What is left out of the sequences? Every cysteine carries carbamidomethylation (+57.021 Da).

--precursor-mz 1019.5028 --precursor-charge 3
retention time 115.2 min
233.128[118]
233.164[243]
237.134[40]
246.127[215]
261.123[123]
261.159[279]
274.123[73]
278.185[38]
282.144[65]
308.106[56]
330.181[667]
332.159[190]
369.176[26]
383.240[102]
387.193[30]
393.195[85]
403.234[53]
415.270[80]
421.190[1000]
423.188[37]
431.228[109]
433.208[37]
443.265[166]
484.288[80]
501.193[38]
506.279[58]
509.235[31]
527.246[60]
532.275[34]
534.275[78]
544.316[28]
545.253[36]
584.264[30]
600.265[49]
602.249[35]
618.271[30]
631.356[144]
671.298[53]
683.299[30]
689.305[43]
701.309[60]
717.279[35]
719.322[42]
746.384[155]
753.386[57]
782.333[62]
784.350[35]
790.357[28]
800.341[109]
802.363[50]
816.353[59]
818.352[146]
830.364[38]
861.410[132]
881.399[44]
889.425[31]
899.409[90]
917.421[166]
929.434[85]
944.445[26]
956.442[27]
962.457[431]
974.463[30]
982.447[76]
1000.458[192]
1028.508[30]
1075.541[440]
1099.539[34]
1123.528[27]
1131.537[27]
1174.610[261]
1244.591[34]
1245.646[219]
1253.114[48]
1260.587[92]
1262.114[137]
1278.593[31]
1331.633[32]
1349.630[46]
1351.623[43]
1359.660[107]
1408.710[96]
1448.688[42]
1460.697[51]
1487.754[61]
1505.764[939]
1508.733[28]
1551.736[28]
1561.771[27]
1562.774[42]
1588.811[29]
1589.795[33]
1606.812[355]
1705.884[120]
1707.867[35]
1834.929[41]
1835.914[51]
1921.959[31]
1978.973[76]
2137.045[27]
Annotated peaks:
383.240: y3+ +HVK
484.288: y4+ +T
631.356: y5+ +F
746.384: y6+ +D
861.410: y7+ +D
962.457: y8+ +T
1075.541: y9+ +I
1174.610: y10+ +V
1245.646: y11+ +A
1408.710: y12+ +Y
1505.764: y13+ +P
753.386: y13++
1606.812: y14+ +T
1705.884: y15+ +V
1834.929: y16+ +E
1921.959: y17+ +S
1978.973: y18+ +G
2137.045: y20+ +GT
1262.114: y24++
261.159: b2+ +LF
421.190: b3+ +C
534.275: b4+ +I
1351.623: b13+
1551.736: b15+ +VT
944.445: y8-H2O+
1487.754: y13-H2O+
1588.811: y14-H2O+
1589.795: y14-NH3+
1253.114: y24-H2O++
233.164: a2+
393.195: a3+
506.279: a4+
233.128: int. PY-CO
237.134: int. HV
246.127: int. CI-CO
261.123: int. PY
274.123: int. CI
308.106: int. FC
332.159: int. PYA
431.228: int. PYAV
433.208: int. TPYA
544.316: int. PYAVI
545.253: int. PTTSGT
Best candidate: LFCIPTTSGTGSEVTPYAVITDDFTHVK, probability 99%
Calculated monoisotopic mass: 3055.4849 Da
Error: +0.6 ppm
From protein: Aldehyde-alcohol dehydrogenase (adhE, A0AAX1K2M4)
Species: Streptococcus mutans

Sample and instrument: Sample: Streptococcus mutans serotype C. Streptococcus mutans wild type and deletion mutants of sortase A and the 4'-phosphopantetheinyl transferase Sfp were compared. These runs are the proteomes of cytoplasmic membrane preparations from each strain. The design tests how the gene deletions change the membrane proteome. The sample: material: cytoplasmic membrane; medium: Terleckyj defined medium; genotype: wild type. Digested with trypsin. The spectra were recorded on Q Exactive HF.